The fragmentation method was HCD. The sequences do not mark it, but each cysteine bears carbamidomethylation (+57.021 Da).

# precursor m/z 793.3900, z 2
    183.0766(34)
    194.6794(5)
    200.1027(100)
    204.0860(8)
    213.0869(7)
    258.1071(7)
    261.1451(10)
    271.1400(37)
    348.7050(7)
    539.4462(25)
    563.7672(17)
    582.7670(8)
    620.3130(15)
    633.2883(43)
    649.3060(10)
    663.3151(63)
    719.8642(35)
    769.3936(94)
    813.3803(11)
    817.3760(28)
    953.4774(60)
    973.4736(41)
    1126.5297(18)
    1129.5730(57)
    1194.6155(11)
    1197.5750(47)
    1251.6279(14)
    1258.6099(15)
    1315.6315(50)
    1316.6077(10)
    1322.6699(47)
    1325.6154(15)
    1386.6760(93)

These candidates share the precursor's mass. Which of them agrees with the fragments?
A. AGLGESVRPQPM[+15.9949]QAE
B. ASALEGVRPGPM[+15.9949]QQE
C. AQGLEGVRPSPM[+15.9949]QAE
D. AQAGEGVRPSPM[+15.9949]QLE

Answer: D
Totals of matched b and y ions: 2 for A, 1 for B, 4 for C and 16 for D.

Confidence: confident
Annotated peaks: 183.0766 b2-NH3 | 200.1027 b2 | 258.1071 int. AGE | 261.1451 y2 | 271.1400 b3 | 633.2883 y5 | 649.3060 y12-H2O 2+ | 663.3151 b13 2+ | 719.8642 b14 2+ | 769.3936 b8 | 817.3760 y7 | 953.4774 b10 | 973.4736 y8 | 1129.5730 y10 | 1194.6155 y11-CH4SO | 1197.5750 b12 | 1251.6279 y12-CH4SO | 1258.6099 y11 | 1315.6315 y12 | 1322.6699 y13-CH4SO | 1325.6154 b13 | 1386.6760 y13